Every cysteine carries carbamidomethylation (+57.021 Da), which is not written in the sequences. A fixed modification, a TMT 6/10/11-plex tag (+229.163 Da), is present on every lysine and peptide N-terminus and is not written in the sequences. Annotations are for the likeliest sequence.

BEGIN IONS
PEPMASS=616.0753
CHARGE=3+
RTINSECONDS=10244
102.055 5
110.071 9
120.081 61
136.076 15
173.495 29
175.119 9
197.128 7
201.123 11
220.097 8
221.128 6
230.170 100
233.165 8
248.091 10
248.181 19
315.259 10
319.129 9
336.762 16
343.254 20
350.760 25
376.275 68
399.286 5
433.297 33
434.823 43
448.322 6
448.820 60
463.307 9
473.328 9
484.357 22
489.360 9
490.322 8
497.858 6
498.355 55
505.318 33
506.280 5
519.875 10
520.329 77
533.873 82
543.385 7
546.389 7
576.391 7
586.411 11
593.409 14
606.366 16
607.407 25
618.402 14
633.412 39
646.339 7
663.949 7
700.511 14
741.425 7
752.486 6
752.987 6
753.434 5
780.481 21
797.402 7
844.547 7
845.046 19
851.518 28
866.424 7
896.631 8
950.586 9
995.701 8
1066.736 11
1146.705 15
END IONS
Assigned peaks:
* 376.275 = y1
* 433.297 = y2
* 520.329 = y3
* 633.412 = y4
* 780.481 = y5
* 851.518 = y6
* 950.586 = y7
* 1146.705 = y9
* 752.486 = y10^2+
* 343.254 = b1
* 700.511 = b2
* 350.760 = b2^2+
* 399.286 = b3^2+
* 896.631 = b4
* 448.820 = b4^2+
* 995.701 = b5
* 498.355 = b5^2+
* 1066.736 = b6
* 533.873 = b6^2+
* 607.407 = b7^2+
* 663.949 = b8^2+
* 315.259 = a1
* 197.128 = int(PV)
* 201.123 = int(LS)
* 120.081 = imm(F)
* 230.170 = cleaved tag
* 752.987 = y10^2+ isotope
Peptide call: LKPVVAFLSGK
Estimated probability: 99%
Modifications: only the fixed ones; Calculated monoisotopic mass: 1845.2060 Da; Precursor error: -1.1 ppm; Bonds covered: 10 of 10; Observed mass: 1845.204 Da; Residues the ladder does not order: none

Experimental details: Material from Sus scrofa domesticus was analysed. Conditions of this sample: strain: Large White; material: myocardial tissue. Cleaved with trypsin. The spectra come from Orbitrap Fusion, and fragmentation was by HCD.